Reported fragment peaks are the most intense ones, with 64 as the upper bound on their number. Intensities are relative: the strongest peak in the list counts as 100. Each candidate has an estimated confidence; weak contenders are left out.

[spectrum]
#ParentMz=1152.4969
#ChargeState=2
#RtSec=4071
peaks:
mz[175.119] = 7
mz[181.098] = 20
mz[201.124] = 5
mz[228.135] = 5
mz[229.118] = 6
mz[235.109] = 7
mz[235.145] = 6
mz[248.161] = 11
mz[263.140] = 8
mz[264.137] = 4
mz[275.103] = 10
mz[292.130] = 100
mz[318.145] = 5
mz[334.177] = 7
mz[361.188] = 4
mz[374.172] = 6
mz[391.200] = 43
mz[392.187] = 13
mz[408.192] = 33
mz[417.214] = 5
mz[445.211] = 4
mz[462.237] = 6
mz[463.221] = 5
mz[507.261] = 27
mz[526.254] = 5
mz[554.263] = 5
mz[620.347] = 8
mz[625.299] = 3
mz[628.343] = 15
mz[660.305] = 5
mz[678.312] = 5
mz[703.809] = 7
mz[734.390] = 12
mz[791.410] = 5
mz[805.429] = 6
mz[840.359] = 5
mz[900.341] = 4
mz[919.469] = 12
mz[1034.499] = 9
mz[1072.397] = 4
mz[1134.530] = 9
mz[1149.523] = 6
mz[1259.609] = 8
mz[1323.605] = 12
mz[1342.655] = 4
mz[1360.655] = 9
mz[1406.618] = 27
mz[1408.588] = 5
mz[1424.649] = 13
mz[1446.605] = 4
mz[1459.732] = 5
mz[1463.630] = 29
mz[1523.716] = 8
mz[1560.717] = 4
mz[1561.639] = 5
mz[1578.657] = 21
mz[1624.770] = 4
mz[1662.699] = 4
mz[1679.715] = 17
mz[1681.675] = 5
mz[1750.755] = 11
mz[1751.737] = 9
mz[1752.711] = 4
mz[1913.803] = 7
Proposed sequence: YQVYATN(+0.98)GPC(+57.02)DDNANIVC(+57.02)TK (confidence 99%)
Modifications: deamidation on N7, carbamidomethylation on C10 and carbamidomethylation on C18 | Molecular formula: C96H146N26O36S2 | Precursor error: -1.8 ppm | Explained intensity: 68% | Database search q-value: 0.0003 | Organism: Bombyx mori | Precursor neutral mass: 2302.979 Da | Stretches of unproven order: Y1-Q2, P9-C10, T19-K20
Labelled peaks: 248.161 is y2, 408.192 is y3, 507.261 is y4, 620.347 is y5, 734.390 is y6, 805.429 is y7, 919.469 is y8, 1034.499 is y9, 1149.523 is y10, 1406.618 is y12, 703.809 is y12 2+, 1463.630 is y13, 1578.657 is y14, 1679.715 is y15, 840.359 is y15 2+, 1750.755 is y16, 1913.803 is y17, 292.130 is b2, 391.200 is b3, 554.263 is b4, 625.299 is b5, 1446.605 is y13-NH3, 1561.639 is y14-NH3, 275.103 is b2-NH3, 374.172 is b3-NH3, 264.137 is a2, 228.135 is internal QV, 235.109 is internal YA, 235.145 is internal VY-CO, 263.140 is internal VY, 334.177 is internal VYA, 462.237 is internal QVYA

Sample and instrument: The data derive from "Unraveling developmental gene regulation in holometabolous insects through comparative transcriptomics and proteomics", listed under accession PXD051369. The sample derives from Bombyx mori. Recorded for this sample: material: whole animal; time: pupa, day 3 post-pupation; stage: pupa. Digest: trypsin. Instrument and fragmentation method: Orbitrap Exploris 480, HCD.